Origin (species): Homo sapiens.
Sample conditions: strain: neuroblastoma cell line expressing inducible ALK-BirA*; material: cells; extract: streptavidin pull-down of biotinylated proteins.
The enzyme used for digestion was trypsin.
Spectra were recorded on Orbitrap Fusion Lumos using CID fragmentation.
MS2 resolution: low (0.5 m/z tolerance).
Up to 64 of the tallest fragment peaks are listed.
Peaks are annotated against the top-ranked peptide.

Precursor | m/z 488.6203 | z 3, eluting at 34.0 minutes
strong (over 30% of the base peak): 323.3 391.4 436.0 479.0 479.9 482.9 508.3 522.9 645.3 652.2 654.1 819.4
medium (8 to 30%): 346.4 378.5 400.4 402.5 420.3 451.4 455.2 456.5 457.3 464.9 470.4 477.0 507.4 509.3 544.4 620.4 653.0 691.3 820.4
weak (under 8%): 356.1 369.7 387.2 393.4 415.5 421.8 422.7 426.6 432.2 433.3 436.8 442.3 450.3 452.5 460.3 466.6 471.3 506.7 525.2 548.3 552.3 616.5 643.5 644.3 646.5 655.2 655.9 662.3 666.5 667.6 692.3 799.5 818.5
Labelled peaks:
ion	m/z
y1	451.4
y2	508.3
y3	645.3
y3^2	323.3
y4^2	387.2
y7^2	522.9
b1	420.3
b3	620.4
b4	691.3
b4^2	346.4
b5	819.4
b6^2	479.0
b7^2 or b2	507.4
precursor-H2O^3	482.9
y1 M+1	452.5
y2 M+1	509.3
y3 M+1	646.5
b4 M+1	692.3
b5 M+1	820.4
Best hit: [TMTpro]-DSLAQHGK[TMTpro]
Reliability: 0.99
Molecular formula: C51[13C]14H108N14[15N]4O19 | Precursor mass error: +0.1 ppm | Matched intensity: 55% | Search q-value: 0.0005 | Residues the ladder does not order: S2-L3